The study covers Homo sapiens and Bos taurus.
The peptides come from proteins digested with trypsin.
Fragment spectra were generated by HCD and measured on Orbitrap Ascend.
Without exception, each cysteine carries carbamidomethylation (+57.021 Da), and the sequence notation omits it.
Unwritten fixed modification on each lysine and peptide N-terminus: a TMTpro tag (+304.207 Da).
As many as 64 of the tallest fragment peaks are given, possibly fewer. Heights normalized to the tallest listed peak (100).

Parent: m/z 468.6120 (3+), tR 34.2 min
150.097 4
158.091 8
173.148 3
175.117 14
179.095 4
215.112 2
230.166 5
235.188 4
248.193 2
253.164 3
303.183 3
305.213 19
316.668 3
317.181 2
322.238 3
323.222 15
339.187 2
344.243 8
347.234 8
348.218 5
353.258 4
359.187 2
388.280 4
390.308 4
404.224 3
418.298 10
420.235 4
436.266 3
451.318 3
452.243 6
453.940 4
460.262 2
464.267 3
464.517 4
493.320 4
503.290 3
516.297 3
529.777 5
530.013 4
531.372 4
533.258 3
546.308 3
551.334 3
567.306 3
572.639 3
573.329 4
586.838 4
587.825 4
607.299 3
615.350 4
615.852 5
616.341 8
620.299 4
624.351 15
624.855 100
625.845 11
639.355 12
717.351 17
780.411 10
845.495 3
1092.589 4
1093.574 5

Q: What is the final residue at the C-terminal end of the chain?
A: Arginine, symbol R.

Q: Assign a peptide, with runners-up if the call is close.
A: IIRPSETAGR
How sure: 0.99

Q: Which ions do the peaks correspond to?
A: 158.09 = y_1-NH3; 175.12 = y_1; 215.11 = y_2-NH3; 303.18 = y_3; 305.21 = intact tag; 344.24 = b_3^2; 359.19 = y_7^2; 390.31 = a_1; 404.22 = y_4; 418.30 = b_1; 531.37 = b_2; 533.26 = y_5; 551.33 = b_7^2; 620.30 = y_6; 717.35 = y_7

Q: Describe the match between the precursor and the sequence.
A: Computed m/z 468.6145, giving -5.4 ppm error.

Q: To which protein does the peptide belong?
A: DNA-directed RNA polymerases I, II, and III subunit RPABC1 (POLR2E, P19388, Homo sapiens), residues 193 to 202; number of other genes with the same peptide: 1.

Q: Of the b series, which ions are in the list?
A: b1, b2, b3 and b7.

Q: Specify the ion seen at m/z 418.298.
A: For m/z 418.298, the assignment is b_1: the first residue (I), charge 1+.